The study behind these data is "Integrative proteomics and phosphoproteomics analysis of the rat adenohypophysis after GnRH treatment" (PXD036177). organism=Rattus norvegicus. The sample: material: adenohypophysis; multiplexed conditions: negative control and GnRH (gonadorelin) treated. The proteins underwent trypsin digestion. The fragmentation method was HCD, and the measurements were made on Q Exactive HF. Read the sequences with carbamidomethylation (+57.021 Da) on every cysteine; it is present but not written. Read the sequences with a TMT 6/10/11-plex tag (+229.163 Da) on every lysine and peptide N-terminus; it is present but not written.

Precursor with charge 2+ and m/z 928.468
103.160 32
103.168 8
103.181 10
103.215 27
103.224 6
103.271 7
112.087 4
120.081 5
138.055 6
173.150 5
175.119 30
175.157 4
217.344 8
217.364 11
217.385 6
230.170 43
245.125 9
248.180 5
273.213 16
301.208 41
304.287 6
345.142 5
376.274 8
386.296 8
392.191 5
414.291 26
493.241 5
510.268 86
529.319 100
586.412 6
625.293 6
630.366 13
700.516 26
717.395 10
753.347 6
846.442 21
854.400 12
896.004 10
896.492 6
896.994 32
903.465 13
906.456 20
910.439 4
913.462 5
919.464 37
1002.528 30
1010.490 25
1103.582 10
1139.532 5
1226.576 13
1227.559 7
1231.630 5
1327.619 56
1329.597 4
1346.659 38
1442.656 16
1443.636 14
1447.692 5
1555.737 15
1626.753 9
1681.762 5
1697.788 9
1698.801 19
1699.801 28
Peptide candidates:
- ALDTSEGVTQDTFSR | near certain, 99%
Monoisotopic mass: 1854.9162 Da
Intensity explained: 67%
Bond coverage: 13 of 14
Residues whose order the peaks leave open: F13-S14
Peak assignments: immonium R-NH3 = 112.087 | immonium F = 120.081 | y1 = 175.119 | whole tag = 230.170 | y2-NH3 = 245.125 | a1 = 273.213 | b1 = 301.208 | int TQD = 345.142 | a2 = 386.296 | y3-NH3 = 392.191 | b2 = 414.291 | y4-NH3 = 493.241 | y4 = 510.268 | b3 = 529.319 | y5 = 625.293 | b4 = 630.366 | b5 = 717.395 | y6 = 753.347 | b6 = 846.442 | y7 = 854.400 | b7 = 903.465 | prec-H2O++ = 919.464 | b8 = 1002.528 | y9 = 1010.490 | b9 = 1103.582 | y10 = 1139.532 | y11 = 1226.576 | b10 = 1231.630 | y12 = 1327.619 | b11 = 1346.659 | y13 = 1442.656 | b12 = 1447.692 | y14 = 1555.737